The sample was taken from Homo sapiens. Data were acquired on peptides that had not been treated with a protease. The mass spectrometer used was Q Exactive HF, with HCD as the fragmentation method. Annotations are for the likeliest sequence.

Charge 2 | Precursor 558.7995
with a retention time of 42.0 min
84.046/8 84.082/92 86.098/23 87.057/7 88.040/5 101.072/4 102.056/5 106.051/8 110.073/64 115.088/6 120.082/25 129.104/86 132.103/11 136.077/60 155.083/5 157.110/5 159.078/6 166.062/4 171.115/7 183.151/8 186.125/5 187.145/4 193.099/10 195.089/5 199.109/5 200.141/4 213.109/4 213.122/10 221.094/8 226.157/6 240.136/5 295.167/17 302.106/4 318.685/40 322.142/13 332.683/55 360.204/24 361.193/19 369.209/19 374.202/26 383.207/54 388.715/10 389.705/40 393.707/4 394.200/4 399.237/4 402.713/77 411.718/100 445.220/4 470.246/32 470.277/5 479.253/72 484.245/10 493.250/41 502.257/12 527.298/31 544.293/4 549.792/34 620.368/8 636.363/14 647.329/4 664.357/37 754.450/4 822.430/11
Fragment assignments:
imm. E-H2O 84.046
imm. L/I 86.098
imm. E 102.056
imm. H 110.073
y1 132.103
imm. Y 136.077
TG internal 159.078
GY-CO internal 193.099
GH internal 195.089
GY internal 221.094
y2 295.167
TGY internal 322.142
b6^2 332.683
b7-H2O^2 374.202
b7^2 383.207
b3 399.237
b8-H2O^2 402.713
b8^2 411.718
b4 470.277
b9-H2O^2 484.245
b9^2 493.250
b5 527.298
p-H2O^2 549.792
a6 636.363
b6 664.357
b8 822.430
Assignment: RELAGHTGYL, probability 99%
PTMs: none
Monoisotopic mass: 1115.5724 Da
Mass error: +10.8 ppm
Explained intensity: 55%
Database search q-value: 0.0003
Protein match: Guanine nucleotide-binding protein G(I)/G(S)/G(T) subunit beta-1 (GNB1, P62873)
Species: Homo sapiens
Order taken from the database: R1-L3